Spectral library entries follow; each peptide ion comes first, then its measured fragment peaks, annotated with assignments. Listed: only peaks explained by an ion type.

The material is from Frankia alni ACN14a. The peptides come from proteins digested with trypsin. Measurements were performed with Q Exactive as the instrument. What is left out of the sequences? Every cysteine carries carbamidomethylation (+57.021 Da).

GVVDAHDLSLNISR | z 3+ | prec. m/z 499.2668
(110.072,17) <imm. H> / (129.102,100) <a2> / (157.097,19) <b2> / (158.092,2) <y1-NH3> / (173.128,3) <LS-CO internal> / (175.119,18) <y1> / (181.108,3) <AH-CO internal> / (200.139,2) <LN-CO internal> / (201.123,2) <LS internal> / (209.104,9) <AH internal> /
(215.103,5) <VD internal> / (228.134,2) <LN internal> / (245.124,2) <y2-NH3> / (253.093,7) <HD internal> / (262.151,10) <y2> / (324.130,10) <DAH internal> / (375.237,7) <y3> / (423.198,3) <VDAH internal> / (439.157,5) <DAHD internal> / (472.252,3) <y4-NH3> /
(489.278,19) <y4> / (518.777,3) <y9-H2O²⁺> / (519.271,3) <y9-NH3²⁺> / (527.786,21) <y9²⁺> / (554.793,1) <y10-NH3²⁺> / (563.305,10) <y10²⁺> / (602.366,9) <y5> / (620.819,9) <y11²⁺> / (661.342,3) <b13²⁺> / (661.842,3) <y12-NH3²⁺> /
(670.352,19) <y12²⁺> / (689.395,20) <y6> / (694.318,3) <b7> / (802.479,19) <y7> / (807.396,1) <b8> / (876.420,3) <b9-H2O> / (894.434,2) <b9> / (899.498,1) <y8-H2O> / (900.482,3) <y8-NH3> / (917.507,33) <y8> /
(1054.569,4) <y9>
Chance of being right: 0.99

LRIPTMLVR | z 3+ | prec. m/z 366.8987
(86.097,84) <imm. L/I> / (104.053,50) <imm. M> / (112.087,10) <imm. R-NH3> / (158.092,10) <y1-NH3> / (171.113,8) <PT-CO internal> / (175.119,77) <y1> / (185.165,12) <LV-CO internal> / (199.107,2) <PT internal> / (213.160,7) <LV internal> / (217.137,9) <ML-CO internal> /
(240.669,3) <b4²⁺> / (245.132,3) <ML internal> / (253.166,27) <b2-NH3> / (257.161,12) <y2-NH3> / (270.192,42) <b2> / (274.188,56) <y2> / (282.186,3) <b5-H2O²⁺> / (355.282,12) <a3> / (360.896,3) <prec-H2O³⁺> / (370.243,7) <y3-NH3> /
(383.277,73) <b3> / (387.272,100) <y3> / (484.297,4) <y8-H2O²⁺> / (518.313,60) <y4> / (553.381,11) <a5> / (563.367,28) <b5-H2O> / (581.378,31) <b5> / (619.359,9) <y5> / (684.425,6) <a6> / (712.417,11) <b6>
Chance of being right: 0.99

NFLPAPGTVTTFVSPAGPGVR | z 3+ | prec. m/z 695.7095
(155.081,5) <PG internal> / (167.081,5) <SP-H2O internal> / (169.097,13) <PA internal> / (175.119,19) <y1> / (185.093,16) <SP internal> / (234.124,73) <a2> / (238.118,12) <PGT-H2O internal> / (245.092,7) <b2-NH3> / (256.129,14) <PGT internal> / (262.119,56) <b2> /
(274.187,27) <y2> / (311.170,4) <GPGV internal> / (355.199,11) <PGTV internal> / (357.192,17) <b3-H2O> / (358.174,12) <b3-NH3> / (370.708,5) <y8²⁺> / (375.203,90) <b3> / (411.236,5) <y4-NH3> / (424.218,6) <PAPGT internal> / (428.262,10) <y4> /
(456.246,6) <PGTVT internal> / (468.252,5) <y5-NH3> / (485.280,18) <y5> / (523.288,8) <PAPGTV internal> / (556.319,17) <y6> / (636.352,5) <y7-NH3> / (653.373,90) <y7> / (722.391,4) <y8-H2O> / (740.405,100) <y8> / (762.914,5) <y16-H2O²⁺> /
(763.414,5) <y16-H2O²⁺ iso1> / (771.919,12) <y16²⁺> / (839.473,64) <y9> / (986.542,32) <y10> / (1087.590,22) <y11> / (1188.638,32) <y12> / (1287.706,7) <y13> / (1542.827,6) <y16>
Chance of being right: 0.99